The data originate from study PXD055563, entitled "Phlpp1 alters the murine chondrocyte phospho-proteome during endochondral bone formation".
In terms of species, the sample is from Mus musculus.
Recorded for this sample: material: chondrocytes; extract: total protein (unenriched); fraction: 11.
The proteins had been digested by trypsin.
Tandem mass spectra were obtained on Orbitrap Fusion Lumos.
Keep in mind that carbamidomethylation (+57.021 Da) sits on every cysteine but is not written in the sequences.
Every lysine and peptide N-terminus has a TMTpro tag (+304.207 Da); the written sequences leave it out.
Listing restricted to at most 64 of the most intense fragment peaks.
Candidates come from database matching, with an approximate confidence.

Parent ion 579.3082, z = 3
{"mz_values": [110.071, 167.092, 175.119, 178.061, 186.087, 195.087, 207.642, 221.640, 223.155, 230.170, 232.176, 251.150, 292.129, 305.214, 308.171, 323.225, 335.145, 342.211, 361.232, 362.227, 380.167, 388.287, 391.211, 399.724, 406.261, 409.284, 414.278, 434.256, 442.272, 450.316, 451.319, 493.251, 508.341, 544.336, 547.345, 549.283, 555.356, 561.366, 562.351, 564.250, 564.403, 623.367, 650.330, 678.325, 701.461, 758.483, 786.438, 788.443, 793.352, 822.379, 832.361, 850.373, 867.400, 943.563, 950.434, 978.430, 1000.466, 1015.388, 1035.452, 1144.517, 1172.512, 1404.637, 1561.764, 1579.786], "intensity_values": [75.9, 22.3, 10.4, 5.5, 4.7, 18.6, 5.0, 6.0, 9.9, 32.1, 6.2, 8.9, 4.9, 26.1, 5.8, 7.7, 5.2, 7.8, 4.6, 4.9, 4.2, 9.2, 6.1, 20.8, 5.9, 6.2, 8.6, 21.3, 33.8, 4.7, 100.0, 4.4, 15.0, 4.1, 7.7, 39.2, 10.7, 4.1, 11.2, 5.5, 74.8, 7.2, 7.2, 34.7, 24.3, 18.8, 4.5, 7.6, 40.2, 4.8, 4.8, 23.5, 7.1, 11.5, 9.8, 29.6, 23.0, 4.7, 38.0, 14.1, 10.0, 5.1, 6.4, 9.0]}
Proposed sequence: EDEN[Deamidated]GQGHLK [firm, 99%]
Monoisotopic mass: 1734.9034 Da | Precursor error: -0.3 ppm | Matched intensity: 68% | Protein match: Phosphorylated adapter RNA export protein (Phax, Q9JJT9) | Residues: 180-189 | Species: Mus musculus | Neutral mass: 1734.903 Da
Assigned peaks: 110.071 = imm. H, 167.092 = internal-GH-CO, 186.087 = internal-GQ, 195.087 = internal-GH, 223.155 = internal-HL-CO, 251.150 = internal-HL, 305.214 = tag ion, 308.171 = internal-GHL, 380.167 = internal-GQGH, 406.261 = a1+, 434.256 = b1+, 451.319 = y1+, 549.283 = b2+, 564.403 = y2+, 650.330 = a3+, 678.325 = b3+, 701.461 = y3+, 758.483 = y4+, 793.352 = b4+, 822.379 = a5+, 832.361 = b5-H2O+, 850.373 = b5+, 943.563 = y6+, 950.434 = a6+, 978.430 = b6+, 1035.452 = b7+, 1144.517 = a8+, 1172.512 = b8+